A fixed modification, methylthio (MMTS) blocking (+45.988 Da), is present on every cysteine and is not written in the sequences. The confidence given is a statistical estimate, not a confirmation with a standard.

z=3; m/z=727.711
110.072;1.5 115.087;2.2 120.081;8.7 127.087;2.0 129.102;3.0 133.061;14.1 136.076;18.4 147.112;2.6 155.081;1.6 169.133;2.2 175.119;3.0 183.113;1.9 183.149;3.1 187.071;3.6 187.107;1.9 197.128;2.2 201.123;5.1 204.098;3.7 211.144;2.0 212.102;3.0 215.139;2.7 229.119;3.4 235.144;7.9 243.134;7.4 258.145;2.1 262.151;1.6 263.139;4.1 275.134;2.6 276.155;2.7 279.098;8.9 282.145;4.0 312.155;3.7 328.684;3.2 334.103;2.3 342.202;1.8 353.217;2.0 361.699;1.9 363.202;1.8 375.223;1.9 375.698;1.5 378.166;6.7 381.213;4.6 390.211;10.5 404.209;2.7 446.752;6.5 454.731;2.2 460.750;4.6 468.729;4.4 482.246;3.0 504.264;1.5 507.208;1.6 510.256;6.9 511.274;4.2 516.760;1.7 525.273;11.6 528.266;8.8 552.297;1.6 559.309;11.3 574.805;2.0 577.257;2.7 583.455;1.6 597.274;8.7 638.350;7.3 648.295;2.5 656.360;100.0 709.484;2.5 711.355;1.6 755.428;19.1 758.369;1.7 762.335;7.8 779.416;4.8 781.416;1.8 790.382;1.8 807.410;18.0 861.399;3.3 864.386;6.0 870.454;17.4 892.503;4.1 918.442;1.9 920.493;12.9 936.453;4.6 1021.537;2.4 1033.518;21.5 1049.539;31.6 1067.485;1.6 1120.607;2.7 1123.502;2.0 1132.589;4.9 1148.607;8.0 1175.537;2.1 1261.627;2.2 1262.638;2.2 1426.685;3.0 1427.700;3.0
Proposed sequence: GPNGRDPLLEVYDVPPSVEK (0.99)
PTMs: none
Formula: C97H153N25O32
Theoretical neutral mass: 2180.1113 Da
Backbone bonds with an ion: 14 of 19
From protein: Breast cancer anti-estrogen resistance protein 1 (BCAR1, P56945)
Position in protein: 276-295
Organism: Homo sapiens
Observed mass: 2180.111 Da
Order not shown by the fragments: G1-P2, N3-R5, P7-L8, P16-S17
Fragment assignments: y(1) (147.112), y(2) (276.155), y(3) (375.223), y(5) (559.309), y(6) (656.360), y(6)++ (328.684), y(7) (755.428), y(8) (870.454), y(9) (1033.518), y(10) (1132.589), y(11) (1261.627), b(2) (155.081), b(5) (482.246), b(6) (597.274), b(8) (807.410), b(8)++ (404.209), b(9) (920.493), b(9)++ (460.750), b(10) (1049.539), b(10)++ (525.273), b(11) (1148.607), b(11)++ (574.805), b(13) (1426.685), y(1)-H2O (129.102), y(2)-H2O (258.145), y(6)-H2O (638.350), b(8)-NH3 (790.382), b(10)-NH3++ (516.760), a(2) (127.087), a(8) (779.416), a(9) (892.503), a(10) (1021.537), a(11) (1120.607), int(VP-CO) (169.133), int(PL-CO) (183.149), int(SV) (187.107), int(VP) (197.128), int(EV-CO) (201.123), int(PL) (211.144), int(PN) (212.102), int(LE-CO) (215.139), int(EV) (229.119), int(VY-CO) (235.144), int(LE) (243.134), int(VY) (263.139), int(YD) (279.098), int(PPS) (282.145), int(DVP) (312.155), int(LEV) (342.202), int(VYD) (378.166), int(VPPS) (381.213), int(EVYD) (507.208), int(PPSVE) (510.256), immonium Y (136.076), y(11) isotope (1262.638), b(13) isotope (1427.700)

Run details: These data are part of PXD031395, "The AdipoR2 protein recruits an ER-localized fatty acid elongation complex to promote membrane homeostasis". Organisms in this study: Caenorhabditis elegans and Homo sapiens. Experimental condition: strain: HEK293; material: cells; genotype: HA::AdipoR2 stable expression; extract: anti-HA immunoprecipitate; method: Q Exactive HF, HCD. The protease here was trypsin. For these spectra the fragmentation method was HCD.